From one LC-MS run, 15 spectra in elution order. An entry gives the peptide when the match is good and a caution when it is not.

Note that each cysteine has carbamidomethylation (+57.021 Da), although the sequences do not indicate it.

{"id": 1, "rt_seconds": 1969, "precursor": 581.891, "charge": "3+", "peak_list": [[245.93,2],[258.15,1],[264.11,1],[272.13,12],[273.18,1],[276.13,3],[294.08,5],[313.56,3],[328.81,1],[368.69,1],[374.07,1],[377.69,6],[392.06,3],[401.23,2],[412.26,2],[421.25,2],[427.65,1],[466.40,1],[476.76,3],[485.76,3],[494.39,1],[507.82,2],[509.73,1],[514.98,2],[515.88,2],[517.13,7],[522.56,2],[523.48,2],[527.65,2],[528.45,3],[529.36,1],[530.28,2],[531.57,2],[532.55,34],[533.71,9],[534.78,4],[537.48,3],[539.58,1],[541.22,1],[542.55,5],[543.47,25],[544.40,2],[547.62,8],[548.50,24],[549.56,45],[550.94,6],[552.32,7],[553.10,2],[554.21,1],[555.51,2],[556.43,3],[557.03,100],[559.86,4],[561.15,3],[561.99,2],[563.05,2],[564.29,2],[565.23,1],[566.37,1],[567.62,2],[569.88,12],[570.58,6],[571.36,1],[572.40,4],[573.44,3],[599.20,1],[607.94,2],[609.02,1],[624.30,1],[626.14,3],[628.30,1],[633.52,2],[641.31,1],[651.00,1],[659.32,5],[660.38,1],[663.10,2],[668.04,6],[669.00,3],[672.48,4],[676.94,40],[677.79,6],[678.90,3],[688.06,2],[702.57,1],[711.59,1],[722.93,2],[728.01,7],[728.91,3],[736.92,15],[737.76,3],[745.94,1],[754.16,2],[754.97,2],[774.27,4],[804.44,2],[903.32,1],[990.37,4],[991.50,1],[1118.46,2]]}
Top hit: HSS[Phospho]PHQSEDEEEPR
P(correct): 70%
Other contenders: HS[Phospho]SPHQSEDEEEPR, probability 30%
Observed mass: 1742.651 Da
Annotated peaks for the first candidate: y2 at 272.13; b3-H3PO4 at 294.08; b3 at 392.06; y4 at 530.28; b9^2 at 543.47; precursor-H3PO4^3 at 549.56; y9^2 at 559.86; b5 at 626.14; y5 at 659.32; y5+i at 660.38; y11^2 at 676.94; b12^2 at 736.92; b6 at 754.16; y13-H3PO4^2 at 754.97; y6 at 774.27; y8 at 990.37; y8+i at 991.50

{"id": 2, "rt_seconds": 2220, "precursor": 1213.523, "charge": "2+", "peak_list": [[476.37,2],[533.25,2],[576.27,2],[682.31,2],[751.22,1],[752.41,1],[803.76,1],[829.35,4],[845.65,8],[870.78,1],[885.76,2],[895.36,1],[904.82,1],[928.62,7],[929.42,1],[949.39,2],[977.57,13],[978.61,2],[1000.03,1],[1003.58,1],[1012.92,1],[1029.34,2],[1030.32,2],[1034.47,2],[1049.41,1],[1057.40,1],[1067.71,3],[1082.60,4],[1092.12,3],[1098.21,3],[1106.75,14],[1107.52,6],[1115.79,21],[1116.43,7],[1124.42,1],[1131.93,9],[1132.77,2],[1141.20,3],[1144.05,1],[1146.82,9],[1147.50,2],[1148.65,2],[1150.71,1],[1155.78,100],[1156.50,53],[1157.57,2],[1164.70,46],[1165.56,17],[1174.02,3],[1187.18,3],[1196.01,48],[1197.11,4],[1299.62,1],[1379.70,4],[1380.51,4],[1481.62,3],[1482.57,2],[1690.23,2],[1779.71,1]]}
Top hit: ENSAAPS[Phospho]PGRPQSAS[Phospho]PAKEEQK
P(correct): 90%
Other contenders: none found
Observed mass: 2425.031 Da
Annotated peaks: y7 at 829.35; y15^2 at 845.65; y17-H3PO4^2 at 928.62; b10-H3PO4 at 949.39; y17^2 at 977.57; b10-H2O at 1029.34; y9 at 1067.71; a11 at 1116.43; b21-H2O^2 or b21-NH3^2 at 1131.93; precursor-H3PO4^2 at 1164.70; y12 at 1379.70; y12+i at 1380.51

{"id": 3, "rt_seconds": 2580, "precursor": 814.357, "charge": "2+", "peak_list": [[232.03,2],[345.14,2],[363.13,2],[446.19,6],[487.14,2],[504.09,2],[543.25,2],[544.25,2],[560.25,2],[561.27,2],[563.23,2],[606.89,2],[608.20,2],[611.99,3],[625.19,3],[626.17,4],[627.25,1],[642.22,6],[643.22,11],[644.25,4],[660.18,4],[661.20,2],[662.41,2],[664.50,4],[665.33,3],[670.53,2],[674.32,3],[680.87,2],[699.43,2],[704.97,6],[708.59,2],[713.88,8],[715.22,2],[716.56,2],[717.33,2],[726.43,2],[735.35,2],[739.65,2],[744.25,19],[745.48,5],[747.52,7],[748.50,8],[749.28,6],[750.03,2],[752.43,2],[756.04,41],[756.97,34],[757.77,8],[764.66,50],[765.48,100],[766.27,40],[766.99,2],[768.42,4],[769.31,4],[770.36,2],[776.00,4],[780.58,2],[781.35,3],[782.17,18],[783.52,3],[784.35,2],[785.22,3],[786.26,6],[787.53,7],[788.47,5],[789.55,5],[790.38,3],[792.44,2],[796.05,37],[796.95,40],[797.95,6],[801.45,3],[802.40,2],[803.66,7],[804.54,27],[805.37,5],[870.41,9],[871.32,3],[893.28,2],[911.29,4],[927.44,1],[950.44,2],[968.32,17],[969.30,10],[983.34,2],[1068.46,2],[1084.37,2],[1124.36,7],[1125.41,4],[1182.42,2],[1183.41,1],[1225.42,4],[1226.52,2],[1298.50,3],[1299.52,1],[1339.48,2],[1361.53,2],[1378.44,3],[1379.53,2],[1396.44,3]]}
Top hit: NSSNTGVGS[Phospho]PSNTIGR
P(correct): 85%
Other contenders: NSSNTGVGSPS[Phospho]NTIGR, probability 15%
Observed mass: 1626.699 Da
Annotated peaks for the first candidate: y4 at 446.19; b5-NH3 at 487.14; b6-NH3 at 544.25; b7-H2O at 642.22; b7-NH3 at 643.22; b7-NH3+i at 644.25; b7 at 660.18; b7+i at 661.20; y14^2 at 713.88; y7 at 744.25; precursor-H3PO4^2 at 765.48; b9-H3PO4 at 786.26; y9-H3PO4 at 870.41; y9-H3PO4+i at 871.32; y8-H2O at 893.28; y8 at 911.29; y9 at 968.32; b11 at 1068.46; b12-H3PO4 at 1084.37; y11 at 1124.36; y11+i at 1125.41; y12 at 1225.42; y12+i at 1226.52; b14-H3PO4 at 1298.50; b14-H3PO4+i at 1299.52; b14-H2O at 1378.44; b14 at 1396.44

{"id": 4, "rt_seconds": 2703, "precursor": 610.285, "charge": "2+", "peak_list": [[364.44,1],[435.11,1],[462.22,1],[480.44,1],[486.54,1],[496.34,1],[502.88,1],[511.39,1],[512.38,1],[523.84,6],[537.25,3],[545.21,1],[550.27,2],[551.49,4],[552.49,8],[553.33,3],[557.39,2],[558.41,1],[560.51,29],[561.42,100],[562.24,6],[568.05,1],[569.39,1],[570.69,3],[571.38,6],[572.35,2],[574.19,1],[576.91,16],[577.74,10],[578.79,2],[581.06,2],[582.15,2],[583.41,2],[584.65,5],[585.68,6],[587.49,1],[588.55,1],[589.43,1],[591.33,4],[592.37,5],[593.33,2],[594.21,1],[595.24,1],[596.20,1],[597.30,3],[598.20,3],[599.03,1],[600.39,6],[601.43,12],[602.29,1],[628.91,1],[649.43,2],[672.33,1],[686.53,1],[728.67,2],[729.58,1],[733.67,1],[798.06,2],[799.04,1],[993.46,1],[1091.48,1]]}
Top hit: KLEYDSGS[Phospho]LK
P(correct): 55%
Other contenders: KLEYDS[Phospho]GSLK, probability 40%
Observed mass: 1218.555 Da
Annotated peaks for the first candidate: precursor-H3PO4^2 at 561.42; y5 at 571.38; y5+i at 572.35; precursor-H2O^2 at 601.43

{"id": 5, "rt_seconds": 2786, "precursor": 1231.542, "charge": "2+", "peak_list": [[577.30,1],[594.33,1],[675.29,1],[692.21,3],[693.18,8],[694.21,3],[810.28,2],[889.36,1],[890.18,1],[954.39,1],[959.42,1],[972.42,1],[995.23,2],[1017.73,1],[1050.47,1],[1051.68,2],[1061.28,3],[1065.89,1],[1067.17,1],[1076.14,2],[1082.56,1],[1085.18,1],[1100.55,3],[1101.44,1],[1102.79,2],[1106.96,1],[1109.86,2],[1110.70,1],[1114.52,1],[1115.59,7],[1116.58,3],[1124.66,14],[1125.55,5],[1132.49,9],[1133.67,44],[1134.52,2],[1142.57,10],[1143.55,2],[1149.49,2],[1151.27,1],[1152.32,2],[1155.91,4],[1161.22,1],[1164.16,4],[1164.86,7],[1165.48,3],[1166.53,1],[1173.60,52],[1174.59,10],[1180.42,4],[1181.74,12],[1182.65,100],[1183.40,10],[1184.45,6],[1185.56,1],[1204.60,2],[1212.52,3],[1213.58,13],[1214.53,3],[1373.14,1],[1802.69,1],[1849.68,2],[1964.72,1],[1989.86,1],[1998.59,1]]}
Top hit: DKTESVTSGPLS[Phospho]PEGSPSKS[Phospho]PSK
P(correct): 70%
Other contenders: DKTESVTSGPLS[Phospho]PEGSPSKSPS[Phospho]K, probability 10%; DKTESVTSGPLS[Phospho]PEGSPS[Phospho]KSPSK, probability 10%; DKTESVTSGPLS[Phospho]PEGS[Phospho]PSKSPSK, probability 5%
Observed mass: 2461.069 Da
Annotated peaks for the first candidate: y7 at 810.28; y21-H3PO4^2 at 1061.28; y11-H3PO4 at 1082.56; b11 at 1115.59; b11+i at 1116.58; y22^2 at 1173.60; y11 at 1180.42; precursor-H3PO4^2 at 1182.65

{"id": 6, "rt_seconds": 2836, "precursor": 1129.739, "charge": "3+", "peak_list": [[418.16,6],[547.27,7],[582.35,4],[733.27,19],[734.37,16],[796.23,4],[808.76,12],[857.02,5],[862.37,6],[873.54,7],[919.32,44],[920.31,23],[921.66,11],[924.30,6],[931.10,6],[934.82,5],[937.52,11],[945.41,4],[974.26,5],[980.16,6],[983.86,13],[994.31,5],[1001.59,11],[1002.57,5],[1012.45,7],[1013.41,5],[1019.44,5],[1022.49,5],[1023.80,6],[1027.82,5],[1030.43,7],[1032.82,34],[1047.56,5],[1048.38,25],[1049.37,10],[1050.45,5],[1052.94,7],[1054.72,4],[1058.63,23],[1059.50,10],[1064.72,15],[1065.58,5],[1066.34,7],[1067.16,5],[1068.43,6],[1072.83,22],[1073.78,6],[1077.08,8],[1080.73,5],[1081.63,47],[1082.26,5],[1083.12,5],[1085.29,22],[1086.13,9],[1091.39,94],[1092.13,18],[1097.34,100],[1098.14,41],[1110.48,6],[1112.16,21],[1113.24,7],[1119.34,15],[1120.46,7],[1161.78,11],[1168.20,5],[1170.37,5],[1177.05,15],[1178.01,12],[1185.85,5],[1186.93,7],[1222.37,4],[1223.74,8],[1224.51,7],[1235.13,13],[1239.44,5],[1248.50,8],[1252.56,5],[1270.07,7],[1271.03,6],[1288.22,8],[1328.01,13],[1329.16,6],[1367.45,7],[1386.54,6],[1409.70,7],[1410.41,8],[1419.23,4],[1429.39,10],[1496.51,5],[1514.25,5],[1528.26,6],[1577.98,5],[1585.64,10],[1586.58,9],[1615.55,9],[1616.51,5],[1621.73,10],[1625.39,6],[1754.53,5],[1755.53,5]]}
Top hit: EGS[Phospho]SEKDEGEQEEEEGET[Phospho]EAEGEGEEAEAK
P(correct): 45%
Other contenders: EGSS[Phospho]EKDEGEQEEEEGET[Phospho]EAEGEGEEAEAK, probability 40%; EGS[Phospho]S[Phospho]EKDEGEQEEEEGETEAEGEGEEAEAK, probability 10%
Observed mass: 3386.195 Da
Annotated peaks for the first candidate: y4 at 418.16; y5 at 547.27; y7 at 733.27; b7-NH3 at 796.23; y15^2 at 808.76; y8 at 862.37; y9 at 919.32; y9+i at 920.31; b8-H2O at 924.30; b17-H3PO4^2 at 931.10; y17^2 at 937.52; y18^2 at 1001.59; y10 at 1048.38; y10+i at 1049.37; y19^2 at 1066.34; y20-H3PO4^2 at 1081.63; precursor-H3PO4^3 at 1097.34; y11 at 1119.34; y11+i at 1120.46; b20-NH3^2 or b20-H2O^2 at 1161.78; b20^2 at 1170.37; b21^2 at 1235.13; y12 at 1248.50; y23^2 at 1288.22; b23^2 at 1328.01; b12-H2O at 1367.45; y25^2 at 1409.70; y13 at 1429.39; b13-H2O at 1496.51; b28^2 at 1585.64; y15 at 1615.55; y15+i at 1616.51; b15-H2O at 1754.53

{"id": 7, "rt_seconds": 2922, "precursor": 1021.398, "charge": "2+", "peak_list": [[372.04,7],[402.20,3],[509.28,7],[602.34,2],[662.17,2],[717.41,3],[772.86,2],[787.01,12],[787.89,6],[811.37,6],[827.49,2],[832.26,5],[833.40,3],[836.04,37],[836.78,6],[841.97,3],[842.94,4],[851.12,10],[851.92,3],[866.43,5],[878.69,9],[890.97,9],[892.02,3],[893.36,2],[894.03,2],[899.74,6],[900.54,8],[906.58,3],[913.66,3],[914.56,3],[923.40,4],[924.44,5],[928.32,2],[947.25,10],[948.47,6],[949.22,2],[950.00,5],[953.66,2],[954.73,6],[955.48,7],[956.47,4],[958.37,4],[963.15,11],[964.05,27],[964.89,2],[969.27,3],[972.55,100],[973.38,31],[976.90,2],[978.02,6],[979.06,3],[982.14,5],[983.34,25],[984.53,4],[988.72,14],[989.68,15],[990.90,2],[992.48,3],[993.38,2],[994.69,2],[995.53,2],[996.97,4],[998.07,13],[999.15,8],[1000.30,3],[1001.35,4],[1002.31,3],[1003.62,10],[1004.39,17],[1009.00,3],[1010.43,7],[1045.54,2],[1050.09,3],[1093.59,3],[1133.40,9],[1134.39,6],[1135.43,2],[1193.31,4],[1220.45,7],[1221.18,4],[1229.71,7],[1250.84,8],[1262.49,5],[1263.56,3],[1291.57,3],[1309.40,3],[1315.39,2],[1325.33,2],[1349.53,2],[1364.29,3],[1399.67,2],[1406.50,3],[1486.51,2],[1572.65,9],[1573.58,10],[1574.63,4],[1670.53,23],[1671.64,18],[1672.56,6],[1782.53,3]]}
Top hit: DQQPS[Phospho]GSEGEDDDAEAALK
P(correct): 85%
Other contenders: DQQPSGS[Phospho]EGEDDDAEAALK, probability 15%
Observed mass: 2040.781 Da
Annotated peaks for the first candidate: b3 at 372.04; y4 at 402.20; y6 at 602.34; y7 at 717.41; y16-H3PO4^2 or y15^2 at 787.01; b8-H3PO4 at 811.37; y8 at 832.26; y8+i at 833.40; y16^2 at 836.04; y17-H3PO4^2 at 851.12; y17-H2O^2 or b8-H2O at 890.97; y9 at 947.25; b9-NH3 at 949.22; y18^2 at 964.05; precursor-H3PO4^2 at 972.55; y11 at 1133.40; y11+i at 1134.39; b11-NH3 at 1193.31; y12 at 1262.49; y12+i at 1263.56; b12 at 1325.33; y13 at 1349.53; y14 at 1406.50; y16-H3PO4 at 1572.65; y15 at 1573.58; y15+i at 1574.63; y16 at 1670.53; y16+i at 1671.64; b17 at 1782.53

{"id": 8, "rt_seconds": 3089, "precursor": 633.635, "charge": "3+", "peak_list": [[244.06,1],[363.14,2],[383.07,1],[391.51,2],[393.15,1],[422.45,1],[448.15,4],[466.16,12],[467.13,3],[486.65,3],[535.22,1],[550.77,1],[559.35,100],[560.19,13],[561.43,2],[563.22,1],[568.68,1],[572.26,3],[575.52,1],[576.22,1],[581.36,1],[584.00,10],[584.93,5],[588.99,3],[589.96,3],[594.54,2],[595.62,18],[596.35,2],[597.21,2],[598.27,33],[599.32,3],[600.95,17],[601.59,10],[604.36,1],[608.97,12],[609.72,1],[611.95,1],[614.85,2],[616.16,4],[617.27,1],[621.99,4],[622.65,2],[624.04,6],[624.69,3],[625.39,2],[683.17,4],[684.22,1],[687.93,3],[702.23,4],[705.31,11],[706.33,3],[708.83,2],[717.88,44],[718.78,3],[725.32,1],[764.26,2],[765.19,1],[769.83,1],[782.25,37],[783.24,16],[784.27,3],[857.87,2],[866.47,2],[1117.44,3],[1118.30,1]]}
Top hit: SPPDQSAVPNT[Phospho]PPSTPVK
P(correct): 75%
Other contenders: SPPDQSAVPNTPPST[Phospho]PVK, probability 10%
Observed mass: 1897.883 Da
Annotated peaks for the first candidate: y10^2 at 559.35; y12-H3PO4^2 at 595.62; precursor-H3PO4^3 at 600.95; y11^2 at 608.97; b7 at 683.17; b7+i at 684.22; y13^2 at 687.93; b8-H2O at 764.26; b8-H2O+i at 765.19; b8 at 782.25; b8+i at 783.24; y10 at 1117.44; y10+i at 1118.30

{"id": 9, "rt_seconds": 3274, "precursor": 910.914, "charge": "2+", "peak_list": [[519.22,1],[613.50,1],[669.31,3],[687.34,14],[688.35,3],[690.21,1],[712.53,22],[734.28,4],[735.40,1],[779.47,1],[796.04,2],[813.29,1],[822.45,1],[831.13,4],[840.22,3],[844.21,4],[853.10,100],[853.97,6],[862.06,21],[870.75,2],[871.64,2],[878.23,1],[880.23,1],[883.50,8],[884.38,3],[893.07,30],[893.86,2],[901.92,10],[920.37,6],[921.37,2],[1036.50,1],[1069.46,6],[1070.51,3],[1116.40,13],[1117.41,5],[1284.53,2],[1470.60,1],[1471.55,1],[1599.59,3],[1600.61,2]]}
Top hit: ETS[Phospho]PTRGEPVPAWEGK
P(correct): 85%
Other contenders: none found
Observed mass: 1819.813 Da
Annotated peaks: y6-H2O at 669.31; y6 at 687.34; y6+i at 688.35; y13^2 at 712.53; b6-H2O at 734.28; y14^2 at 796.04; b8-H3PO4 at 840.22; precursor-H3PO4^2 at 862.06; y8 at 883.50; y8+i at 884.38; precursor-H2O^2 at 901.92; b8-H2O at 920.37; b10-H3PO4 at 1036.50; y10 at 1069.46; y10+i at 1070.51; b10-H2O at 1116.40; b14-H2O at 1599.59

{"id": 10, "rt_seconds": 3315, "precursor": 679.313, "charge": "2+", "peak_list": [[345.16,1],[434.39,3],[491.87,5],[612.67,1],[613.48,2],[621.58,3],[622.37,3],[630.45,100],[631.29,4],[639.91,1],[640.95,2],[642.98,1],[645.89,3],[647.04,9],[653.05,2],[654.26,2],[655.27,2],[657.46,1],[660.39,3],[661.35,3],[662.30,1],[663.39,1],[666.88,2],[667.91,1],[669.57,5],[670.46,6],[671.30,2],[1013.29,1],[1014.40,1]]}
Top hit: SRES[Phospho]LNMDVVK
P(correct): 50%
Other contenders: S[Phospho]RESLNMDVVK, probability 40%
Observed mass: 1356.611 Da
Annotated peaks for the first candidate: precursor-H3PO4^2 at 630.45; b6-H3PO4 at 669.57; precursor-H2O^2 at 670.46

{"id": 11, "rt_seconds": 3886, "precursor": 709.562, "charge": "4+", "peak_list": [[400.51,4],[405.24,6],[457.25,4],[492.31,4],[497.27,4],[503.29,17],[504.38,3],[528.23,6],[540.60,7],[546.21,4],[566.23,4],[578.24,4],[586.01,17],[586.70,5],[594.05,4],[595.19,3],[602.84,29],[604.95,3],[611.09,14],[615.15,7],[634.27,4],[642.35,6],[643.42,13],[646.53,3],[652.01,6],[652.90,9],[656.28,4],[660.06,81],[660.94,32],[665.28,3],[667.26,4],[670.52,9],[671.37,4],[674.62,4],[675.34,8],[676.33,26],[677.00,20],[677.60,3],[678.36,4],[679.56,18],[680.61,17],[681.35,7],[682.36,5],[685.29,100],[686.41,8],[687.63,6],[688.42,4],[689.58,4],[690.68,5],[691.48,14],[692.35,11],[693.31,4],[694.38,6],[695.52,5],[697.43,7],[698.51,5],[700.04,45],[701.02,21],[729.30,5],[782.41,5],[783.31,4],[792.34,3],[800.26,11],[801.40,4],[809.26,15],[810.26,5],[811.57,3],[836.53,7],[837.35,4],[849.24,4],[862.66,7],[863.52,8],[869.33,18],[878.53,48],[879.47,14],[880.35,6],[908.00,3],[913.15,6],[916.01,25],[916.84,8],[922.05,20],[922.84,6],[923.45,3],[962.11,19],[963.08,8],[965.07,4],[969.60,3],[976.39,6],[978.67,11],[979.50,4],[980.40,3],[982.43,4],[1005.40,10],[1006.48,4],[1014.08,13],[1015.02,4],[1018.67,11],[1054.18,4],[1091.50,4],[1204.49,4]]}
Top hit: TEGDSPAAALS[Phospho]PQMHQEPVQQDFSGK
P(correct): 65%
Other contenders: TEGDS[Phospho]PAAALSPQMHQEPVQQDFSGK, probability 15%; T[Phospho]EGDSPAAALSPQMHQEPVQQDFSGK, probability 5%
Observed mass: 2834.219 Da
Annotated peaks for the first candidate: y9^2 at 503.29; y15^3 at 586.01; y17^3 at 679.56; y6 at 681.35; precursor-H3PO4^4 at 685.29; b8 at 729.30; b9 at 800.26; b9+i at 801.40; y7 at 809.26; y7+i at 810.26; y24^3 or y15-H2O^2 at 869.33; y15^2 at 878.53; b17^2 at 916.01; y16^2 at 962.11; b11-H3PO4 at 982.43; y9 at 1005.40; y9+i at 1006.48; b19^2 at 1014.08; y17^2 at 1018.67

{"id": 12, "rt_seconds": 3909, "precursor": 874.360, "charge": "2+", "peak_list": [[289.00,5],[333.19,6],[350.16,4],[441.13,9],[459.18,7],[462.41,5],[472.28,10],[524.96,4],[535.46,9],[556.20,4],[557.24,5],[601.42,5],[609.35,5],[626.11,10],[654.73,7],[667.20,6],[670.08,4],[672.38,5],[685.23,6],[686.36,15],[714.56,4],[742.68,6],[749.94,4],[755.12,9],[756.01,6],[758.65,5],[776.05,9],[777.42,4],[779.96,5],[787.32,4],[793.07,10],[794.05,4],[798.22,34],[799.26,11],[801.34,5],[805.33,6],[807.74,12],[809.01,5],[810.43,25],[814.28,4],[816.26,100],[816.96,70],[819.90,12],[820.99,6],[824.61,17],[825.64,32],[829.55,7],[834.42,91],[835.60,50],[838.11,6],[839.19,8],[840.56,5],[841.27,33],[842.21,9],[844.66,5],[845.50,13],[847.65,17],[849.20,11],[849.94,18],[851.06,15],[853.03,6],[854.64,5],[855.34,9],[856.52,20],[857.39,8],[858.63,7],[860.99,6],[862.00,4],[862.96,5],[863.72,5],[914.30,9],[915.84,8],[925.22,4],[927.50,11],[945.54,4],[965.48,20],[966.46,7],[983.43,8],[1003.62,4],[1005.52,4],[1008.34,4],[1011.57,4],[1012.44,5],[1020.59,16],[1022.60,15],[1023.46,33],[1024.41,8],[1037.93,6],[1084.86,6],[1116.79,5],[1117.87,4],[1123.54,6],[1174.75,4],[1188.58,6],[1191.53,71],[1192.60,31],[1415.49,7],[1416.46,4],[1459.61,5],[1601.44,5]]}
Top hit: GACST[Phospho]PEMPQFESVK
P(correct): 65%
Other contenders: GACS[Phospho]TPEMPQFESVK, probability 35%
Observed mass: 1746.705 Da
Annotated peaks for the first candidate: b3 at 289.00; y3 at 333.19; b5-H3PO4 at 459.18; y4 at 462.41; b6-H3PO4 at 556.20; b5 at 557.24; y5 at 609.35; a6 at 626.11; b7-H3PO4 at 685.23; y13^2 at 810.43; b8-H3PO4 at 816.26; precursor-H3PO4^2 at 825.64; y7 at 834.42; y7+i at 835.60; b8 at 914.30; y8 at 965.48; y8+i at 966.46; b11-H3PO4 at 1188.58; y10 at 1191.53; y10+i at 1192.60; b12 at 1415.49; b12+i at 1416.46; y12 at 1459.61

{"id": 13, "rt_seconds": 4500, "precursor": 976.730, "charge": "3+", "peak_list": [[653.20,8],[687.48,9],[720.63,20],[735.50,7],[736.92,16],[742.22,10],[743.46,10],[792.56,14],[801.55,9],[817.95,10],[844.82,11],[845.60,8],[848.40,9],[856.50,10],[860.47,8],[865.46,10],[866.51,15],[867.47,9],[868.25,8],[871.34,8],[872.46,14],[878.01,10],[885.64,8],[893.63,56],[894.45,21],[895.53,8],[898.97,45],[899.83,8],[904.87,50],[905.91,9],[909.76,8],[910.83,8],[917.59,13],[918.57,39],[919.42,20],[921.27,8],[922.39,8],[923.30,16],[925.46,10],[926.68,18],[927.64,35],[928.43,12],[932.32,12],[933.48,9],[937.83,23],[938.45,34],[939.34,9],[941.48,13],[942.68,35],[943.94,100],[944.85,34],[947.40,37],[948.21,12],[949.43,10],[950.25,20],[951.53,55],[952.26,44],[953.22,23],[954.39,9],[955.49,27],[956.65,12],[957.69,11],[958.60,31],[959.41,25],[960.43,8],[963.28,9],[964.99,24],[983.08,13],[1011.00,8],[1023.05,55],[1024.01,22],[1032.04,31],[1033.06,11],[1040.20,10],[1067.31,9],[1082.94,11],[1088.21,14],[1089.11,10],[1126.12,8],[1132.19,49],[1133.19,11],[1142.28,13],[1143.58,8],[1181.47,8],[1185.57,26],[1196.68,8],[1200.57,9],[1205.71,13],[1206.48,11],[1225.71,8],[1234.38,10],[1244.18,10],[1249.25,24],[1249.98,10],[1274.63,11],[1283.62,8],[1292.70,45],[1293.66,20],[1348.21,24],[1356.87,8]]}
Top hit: SEQSSM[Oxidation]SIEFGQES[Phospho]PEHSLAM[Oxidation]DFSR
P(correct): 95%
Other contenders: none found
Observed mass: 2927.168 Da
Annotated peaks: y12^2 at 736.92; y6 at 742.22; y13^2 at 801.55; y14^2 at 865.46; y15^2 at 893.63; y23^3 at 904.87; y16-H3PO4^2 at 918.57; b16^2 or y8-NH3 at 925.46; y8 at 942.68; precursor-H3PO4^3 at 943.94; y17^2 at 1032.04; y19^2 at 1132.19; b11-H2O at 1181.47; y20^2 at 1205.71; y21^2 at 1249.25; y22-H2O^2 at 1283.62; y22^2 at 1292.70; y23^2 at 1356.87

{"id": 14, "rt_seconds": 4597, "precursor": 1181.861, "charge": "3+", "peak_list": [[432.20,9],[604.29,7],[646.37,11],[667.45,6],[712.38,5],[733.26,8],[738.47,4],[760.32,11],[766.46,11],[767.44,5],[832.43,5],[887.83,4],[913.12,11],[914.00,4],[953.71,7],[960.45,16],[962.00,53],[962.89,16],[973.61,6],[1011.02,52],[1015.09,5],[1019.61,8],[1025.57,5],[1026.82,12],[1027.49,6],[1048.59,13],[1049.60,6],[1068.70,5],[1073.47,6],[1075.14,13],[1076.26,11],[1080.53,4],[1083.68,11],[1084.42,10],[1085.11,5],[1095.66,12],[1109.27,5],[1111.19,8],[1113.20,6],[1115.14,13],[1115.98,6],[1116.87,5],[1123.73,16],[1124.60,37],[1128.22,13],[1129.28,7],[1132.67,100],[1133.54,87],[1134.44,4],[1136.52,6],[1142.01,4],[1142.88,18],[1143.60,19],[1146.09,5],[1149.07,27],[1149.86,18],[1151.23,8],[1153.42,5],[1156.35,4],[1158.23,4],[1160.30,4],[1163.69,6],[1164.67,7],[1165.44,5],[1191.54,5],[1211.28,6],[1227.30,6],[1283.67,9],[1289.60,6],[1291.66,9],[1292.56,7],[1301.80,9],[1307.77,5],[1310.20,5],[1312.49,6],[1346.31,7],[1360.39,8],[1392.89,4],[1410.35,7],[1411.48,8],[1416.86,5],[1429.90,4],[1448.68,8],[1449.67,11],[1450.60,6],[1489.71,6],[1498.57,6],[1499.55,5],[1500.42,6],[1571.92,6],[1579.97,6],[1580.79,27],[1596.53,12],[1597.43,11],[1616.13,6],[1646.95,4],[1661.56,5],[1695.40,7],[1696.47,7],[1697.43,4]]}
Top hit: AELAPETTET[Phospho]PVET[Phospho]PETVQATDLSLNPEEGSK
P(correct): 45%
Other contenders: AELAPETT[Phospho]ETPVET[Phospho]PETVQATDLSLNPEEGSK, probability 30%; AELAPET[Phospho]TETPVET[Phospho]PETVQATDLSLNPEEGSK, probability 5%
Observed mass: 3542.561 Da
Annotated peaks for the first candidate: y6 at 646.37; b7 at 712.38; y7 at 760.32; b14-H3PO4^2 at 766.46; y9 at 960.45; b10-H3PO4 at 1025.57; y19^2 at 1048.59; y10 at 1073.47; b19-H2O^2 at 1083.68; y20^2 at 1113.20; b20^2 at 1128.22; y22^2 at 1211.28; b23-H2O^2 at 1283.67; y12 at 1289.60; a12 at 1291.66; y23^2 at 1301.80; y25^2 at 1416.86; b13 at 1448.68; b26^2 or b27-H3PO4^2 at 1449.67

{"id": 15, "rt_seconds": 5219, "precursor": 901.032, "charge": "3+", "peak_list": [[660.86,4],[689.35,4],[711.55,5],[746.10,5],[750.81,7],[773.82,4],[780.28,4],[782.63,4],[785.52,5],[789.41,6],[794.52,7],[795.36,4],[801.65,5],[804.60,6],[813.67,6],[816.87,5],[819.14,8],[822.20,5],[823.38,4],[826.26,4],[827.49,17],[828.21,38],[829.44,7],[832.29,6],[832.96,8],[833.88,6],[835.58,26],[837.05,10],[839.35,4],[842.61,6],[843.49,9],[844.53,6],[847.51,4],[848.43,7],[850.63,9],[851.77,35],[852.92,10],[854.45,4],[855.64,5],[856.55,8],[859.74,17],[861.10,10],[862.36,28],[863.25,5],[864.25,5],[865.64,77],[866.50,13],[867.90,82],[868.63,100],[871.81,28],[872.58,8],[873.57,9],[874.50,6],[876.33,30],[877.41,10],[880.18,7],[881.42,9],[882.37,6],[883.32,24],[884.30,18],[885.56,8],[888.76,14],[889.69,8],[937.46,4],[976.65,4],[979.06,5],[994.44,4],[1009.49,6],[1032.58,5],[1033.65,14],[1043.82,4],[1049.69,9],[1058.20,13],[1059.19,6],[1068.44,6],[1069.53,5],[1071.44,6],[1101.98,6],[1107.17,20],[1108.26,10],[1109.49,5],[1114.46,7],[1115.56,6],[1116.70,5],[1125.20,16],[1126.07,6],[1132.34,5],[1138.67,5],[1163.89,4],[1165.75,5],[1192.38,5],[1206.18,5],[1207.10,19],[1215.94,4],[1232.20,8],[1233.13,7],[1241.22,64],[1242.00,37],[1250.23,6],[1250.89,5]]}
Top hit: DKEETEGNES[Phospho]SEATS[Phospho]PVNAIYSLA
P(correct): 25%
Other contenders: DKEETEGNESS[Phospho]EATS[Phospho]PVNAIYSLA, probability 20%; DKEETEGNESSEATS[Phospho]PVNAIYS[Phospho]LA, probability 10%; DKEET[Phospho]EGNESSEATS[Phospho]PVNAIYSLA, probability 10%
Observed mass: 2700.074 Da
Annotated peaks for the first candidate: b7 at 789.41; y8 at 850.63; precursor-H3PO4^3 at 868.63; y10 at 1114.46; y10+i at 1115.56; b20^2 at 1125.20; b22-H2O^2 at 1241.22

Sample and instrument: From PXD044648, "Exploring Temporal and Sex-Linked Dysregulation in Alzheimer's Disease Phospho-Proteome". The biological source of the sample is Mus musculus. Global hippocampal phosphoproteome profiling of the 5XFAD familial Alzheimer's disease mouse model versus wild-type mice across three ages (three, six and nine months) with equal numbers of males and females. These runs belong to the nine-month time point. Sample details: material: hippocampus; time: 9 months of age; extract: TiO2-enriched phosphopeptides. The enzyme used for digestion was trypsin. The peptide ions were fragmented by CID; the mass spectrometer was LTQ Orbitrap Elite. Expect fragment mass errors of up to 0.5 m/z.